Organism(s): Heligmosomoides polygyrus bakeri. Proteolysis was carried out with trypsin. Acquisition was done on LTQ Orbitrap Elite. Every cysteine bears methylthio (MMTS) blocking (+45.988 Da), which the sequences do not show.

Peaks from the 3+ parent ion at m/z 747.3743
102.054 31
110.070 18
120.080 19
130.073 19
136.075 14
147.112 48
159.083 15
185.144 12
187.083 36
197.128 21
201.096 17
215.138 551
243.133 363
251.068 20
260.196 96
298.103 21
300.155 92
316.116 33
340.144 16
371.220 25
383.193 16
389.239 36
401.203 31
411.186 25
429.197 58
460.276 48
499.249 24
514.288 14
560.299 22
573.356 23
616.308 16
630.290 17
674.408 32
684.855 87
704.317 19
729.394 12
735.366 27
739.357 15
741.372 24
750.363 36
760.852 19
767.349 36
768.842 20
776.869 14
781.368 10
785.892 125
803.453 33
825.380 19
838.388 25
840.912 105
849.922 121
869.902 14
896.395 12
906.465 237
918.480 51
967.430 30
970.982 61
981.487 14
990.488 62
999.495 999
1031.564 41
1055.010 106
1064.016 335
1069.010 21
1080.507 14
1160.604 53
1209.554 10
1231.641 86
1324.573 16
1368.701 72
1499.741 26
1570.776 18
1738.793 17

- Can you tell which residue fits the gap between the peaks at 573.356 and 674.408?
  A residue mass of 101.048, that of threonine (T), matches the observed gap of 101.052.

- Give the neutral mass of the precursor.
  (m/z − 1.00728) × 3 = 2239.101 Da.

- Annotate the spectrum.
  147.112: y1 +K
260.196: y2 +L
389.239: y3 +E
460.276: y4 +A
573.356: y5 +L
674.408: y6 +T
803.453: y7 +E
918.480: y8 +D
1031.564: y9 +L
1160.604: y10 +E
1231.641: y11 +A
1368.701: y12 +H
684.855: y12++
1499.741: y13 +M
1570.776: y14 +A
785.892: y14++
849.922: y15++ +Q
906.465: y16++ +L
970.982: y17++ +E
999.495: y18++ +G
1064.016: y19++ +E
243.133: b2 +LE
300.155: b3 +G
429.197: b4 +E
741.372: b7 +LQA
1080.507: b10 +MHA
1209.554: b11 +E
840.912: y15-H2O++
990.488: y18-H2O++
1055.010: y19-H2O++
411.186: b4-H2O
825.380: b15-H2O++
215.138: a2
401.203: a4
298.103: int EGE-H2O
316.116: int EGE
340.144: int AMH
102.054: imm(E)
110.070: imm(H)

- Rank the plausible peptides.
  LEGELQAMHAELDETLAELK
Confidence: 0.99

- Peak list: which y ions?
  y1, y2, y3, y4, y5, y6, y7, y8, y9, y10, y11, y12, y13, y14, y15, y16, y17, y18 and y19.

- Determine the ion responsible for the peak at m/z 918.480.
  The annotation at m/z 918.480 is y8, which stands for the last 8 residues (DETLAELK), charge 1+.